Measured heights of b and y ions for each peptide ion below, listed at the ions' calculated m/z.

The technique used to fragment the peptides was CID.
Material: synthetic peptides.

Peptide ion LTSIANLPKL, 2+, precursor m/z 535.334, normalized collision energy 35
855.5298(100) = y8;
357.2496(80) = y3;
655.4138(42) = y6;
470.3337(37) = y4;
469.7871(36) = b9^2;
215.1390(26) = b2;
713.4192(22) = b7;
584.3766(21) = y5;
478.7924(14) = y9^2;
768.4978(12) = y7;
260.1969(9) = y2;
428.2686(9) = y8^2;
600.3351(9) = b6;
486.2922(8) = b5;
956.5775(7) = y9;
810.4720(5) = b8;
938.5670(5) = b9;
302.1711(3) = b3;
328.2105(3) = y6^2;
415.2551(3) = b4

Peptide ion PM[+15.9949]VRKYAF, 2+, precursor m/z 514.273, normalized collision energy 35
431.7338(100) = b7^2;
400.1867(57) = y3;
684.3828(39) = y5;
862.4604(26) = b7;
166.0863(17) = y1;
344.1638(17) = b3;
396.2153(17) = b6^2;
783.4512(13) = y6;
237.1234(9) = y2;
245.0954(9) = b2;
465.7469(9) = y7^2;
628.3599(9) = b5;
791.4233(9) = b6

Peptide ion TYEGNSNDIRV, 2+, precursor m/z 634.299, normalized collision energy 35
1003.4803(100) = y9;
616.3413(98) = y5;
874.4377(85) = y8;
387.2714(64) = y3;
502.2984(60) = y4;
265.1183(52) = b2;
575.7598(47) = b10^2;
274.1874(43) = y2;
881.3271(37) = b8;
703.3734(34) = y6;
394.1609(22) = b3;
817.4163(17) = y7;
583.7755(16) = y10^2;
565.2253(13) = b5;
994.4113(13) = b9;
451.1823(7) = b4;
652.2573(4) = b6;
409.2118(3) = y7^2;
766.3002(1) = b7

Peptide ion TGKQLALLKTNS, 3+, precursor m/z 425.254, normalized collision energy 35
300.1792(100) = b6^2;
562.3195(86) = y5;
675.4036(81) = y6;
584.8561(80) = b11^2;
338.2054(67) = y6^2;
599.3511(66) = b6;
356.7213(61) = b7^2;
449.2354(43) = y4;
413.2633(34) = b8^2;
528.3140(23) = b5;
712.4352(22) = b7;
281.6634(17) = y5^2;
494.2953(12) = y9^2;
415.2299(11) = b4;
264.6606(10) = b5^2;
586.8535(10) = y11^2;
373.7240(9) = y7^2;
321.1405(8) = y3;
558.3428(7) = y10^2;
287.1714(6) = b3;
477.3108(5) = b9^2;
159.0764(4) = b2;
746.4407(4) = y7;
825.5193(2) = b8;
225.1214(1) = y4^2;
430.2660(1) = y8^2

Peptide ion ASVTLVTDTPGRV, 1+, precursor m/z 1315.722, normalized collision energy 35
529.3093(100) = y5;
1198.6426(39) = b12;
428.2616(8) = y4;
888.4673(6) = b9;
644.3362(5) = y6;
844.4523(5) = y8;
1058.5841(5) = y10;
1157.6525(5) = y11;
957.5364(3) = y9;
571.3450(2) = b6;
745.3839(2) = y7;
1244.6844(2) = y12